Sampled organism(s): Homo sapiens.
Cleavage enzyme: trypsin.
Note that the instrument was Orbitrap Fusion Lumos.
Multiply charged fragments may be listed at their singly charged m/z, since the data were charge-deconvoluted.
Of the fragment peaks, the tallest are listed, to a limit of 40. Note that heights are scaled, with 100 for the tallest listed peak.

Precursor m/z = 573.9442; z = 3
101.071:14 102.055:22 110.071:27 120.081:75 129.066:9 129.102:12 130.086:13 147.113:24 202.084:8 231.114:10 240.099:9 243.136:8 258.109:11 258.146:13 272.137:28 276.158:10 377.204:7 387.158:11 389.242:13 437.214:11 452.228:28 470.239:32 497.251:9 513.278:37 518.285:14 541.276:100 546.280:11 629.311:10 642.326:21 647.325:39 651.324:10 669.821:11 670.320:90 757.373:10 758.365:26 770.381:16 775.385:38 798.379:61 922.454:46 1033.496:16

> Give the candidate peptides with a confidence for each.
RDPTAEQFQEELEK - 99%

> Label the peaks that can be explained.
y1: 147.113
y2: 276.158
y3: 389.242
y4: 518.285
y5: 647.325
y6: 775.385
y7: 922.454
b2: 272.137
b4: 470.239
b5: 541.276
b6: 670.320
b7: 798.379
y1-H2O: 129.102
y1-NH3: 130.086
y2-H2O: 258.146
y5-H2O: 629.311
y6-H2O: 757.373
y6-NH3: 758.365
y8-NH3: 1033.496
b4-H2O: 452.228
a5: 513.278
a6: 642.326
a7: 770.381
EQ-H2O internal: 240.099
EL internal: 243.136
EQ internal: 258.109
immonium Q: 101.071
immonium E: 102.055
immonium F: 120.081

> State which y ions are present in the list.
y1, y2, y3, y4, y5, y6 and y7.

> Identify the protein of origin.
Caspase-14 (CASP14, P31944), residues 54 to 67.